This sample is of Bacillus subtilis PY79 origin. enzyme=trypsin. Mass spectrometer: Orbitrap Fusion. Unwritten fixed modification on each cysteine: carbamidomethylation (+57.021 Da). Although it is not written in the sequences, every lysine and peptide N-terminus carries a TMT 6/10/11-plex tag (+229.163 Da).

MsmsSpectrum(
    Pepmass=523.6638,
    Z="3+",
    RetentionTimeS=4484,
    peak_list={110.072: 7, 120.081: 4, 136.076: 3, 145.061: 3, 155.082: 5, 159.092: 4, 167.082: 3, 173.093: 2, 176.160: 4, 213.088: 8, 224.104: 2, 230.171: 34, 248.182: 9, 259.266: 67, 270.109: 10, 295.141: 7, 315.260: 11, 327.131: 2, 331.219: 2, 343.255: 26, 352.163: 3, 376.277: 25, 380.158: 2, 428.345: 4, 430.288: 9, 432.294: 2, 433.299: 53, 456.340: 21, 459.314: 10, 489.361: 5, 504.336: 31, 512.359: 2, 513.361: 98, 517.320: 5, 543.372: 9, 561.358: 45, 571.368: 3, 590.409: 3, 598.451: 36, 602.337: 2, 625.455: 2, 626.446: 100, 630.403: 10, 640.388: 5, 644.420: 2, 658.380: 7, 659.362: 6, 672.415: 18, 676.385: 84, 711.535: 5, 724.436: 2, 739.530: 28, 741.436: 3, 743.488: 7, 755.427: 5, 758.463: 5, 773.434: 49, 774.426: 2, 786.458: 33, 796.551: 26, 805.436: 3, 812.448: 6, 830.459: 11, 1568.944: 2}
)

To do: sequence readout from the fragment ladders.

The precursor, m/z 523.6638 with charge state 3+, has neutral mass 1567.970 Da.

Reading from the C-terminal end, the y series starts at water plus a proton (19.018):
y1 376.277: +357.259 = K(+229.16)
y2 433.299: +57.022 = G
y3 504.336: +71.037 = A
y4 561.358: +57.022 = G
y5 676.385: +115.027 = possibly D
y6 773.434: +97.049 = P
y7 830.459: +57.025 = G
Gap from the last y ion to MH+: 738.52 = an unresolved gap

The b-ion series, read from the N-terminus, with a start of 1.007 (one proton):
b1 343.255: +342.248 = L/I with the terminal +229.16
b2 456.340: +113.085 = L/I
b3 513.361: +57.021 = G
b4 626.446: +113.085 = L/I
b5 739.530: +113.084 = L/I
b6 796.551: +57.021 = G

Reading, N- to C-terminus: LLGLLGP[115.027 Da]GAGK (unresolved stretches are given as masses). Mass does not tell L from I, so L stands for either.

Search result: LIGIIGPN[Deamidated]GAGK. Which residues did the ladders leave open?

N[Deamidated] weighs 115.027, for the gap of 115.027.
Total: 1567.970 Da calculated, 1567.970 Da from the precursor.

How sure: very strong
What each peak is: {"y1 +K": 376.277, "y2 +G": 433.299, "y3 +A": 504.336, "y4 +G": 561.358, "y5 +N[Deamidated]": 676.385, "y6 +P": 773.434, "y7 +G": 830.459, "b1 +L": 343.255, "b2 +I": 456.340, "b3 +G": 513.361, "b4 +I": 626.446, "b5 +I": 739.530, "b6 +G": 796.551, "y5-NH3": 659.362, "a1": 315.260, "a2": 428.345, "a4": 598.451, "a5": 711.535, "internal GP": 155.082, "internal PN[Deamidated]": 213.088, "internal GPN[Deamidated]": 270.109, "internal GPN[Deamidated]G": 327.131, "cleaved tag": 230.171}